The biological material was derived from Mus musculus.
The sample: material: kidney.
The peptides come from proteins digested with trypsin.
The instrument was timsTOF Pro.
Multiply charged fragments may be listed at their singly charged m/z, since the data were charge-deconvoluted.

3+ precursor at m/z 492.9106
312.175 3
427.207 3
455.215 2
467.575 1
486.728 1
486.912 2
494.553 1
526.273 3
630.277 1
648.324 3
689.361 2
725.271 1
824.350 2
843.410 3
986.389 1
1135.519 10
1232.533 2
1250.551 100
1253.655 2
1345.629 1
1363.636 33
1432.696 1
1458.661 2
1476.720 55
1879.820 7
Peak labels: 312.175: y2 | 427.207: y3 | 455.215: y10+++ | 486.728: y7++ | 486.912: prec-H2O+++ | 526.273: y4 | 843.410: y6 | 1135.519: y8 | 1232.533: y9-H2O | 1250.551: y9 | 1345.629: y10-H2O | 1363.636: y10 | 1476.720: prec
Call: LIDYEK[Carboxymethyl]MVDHR
Assignment confidence: 70%
Observed mass: 1475.710 Da